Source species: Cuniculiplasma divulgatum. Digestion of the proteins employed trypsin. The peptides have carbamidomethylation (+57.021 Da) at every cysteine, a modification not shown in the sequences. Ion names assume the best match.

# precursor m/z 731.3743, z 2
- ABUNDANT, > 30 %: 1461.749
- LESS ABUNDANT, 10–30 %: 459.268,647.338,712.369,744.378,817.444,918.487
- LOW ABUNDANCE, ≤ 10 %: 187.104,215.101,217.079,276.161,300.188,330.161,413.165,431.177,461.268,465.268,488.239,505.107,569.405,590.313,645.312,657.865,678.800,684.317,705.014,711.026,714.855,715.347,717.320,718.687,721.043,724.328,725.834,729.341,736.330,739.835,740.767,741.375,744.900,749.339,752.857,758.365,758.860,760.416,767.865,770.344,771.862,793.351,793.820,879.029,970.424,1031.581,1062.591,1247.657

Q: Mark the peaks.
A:
461.268 y5
590.313 y6
647.338 y7
760.416 y8
817.444 y9
918.487 y10
1031.581 y11
1247.657 y13
215.101 b2
431.177 b4
645.312 b6
300.188 y3-NH3
413.165 b4-H2O
684.317 b7-H2O
187.104 a2
1461.749 prec

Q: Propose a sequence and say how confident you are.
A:
1) DVSELTGIGEGSVAK (0.99)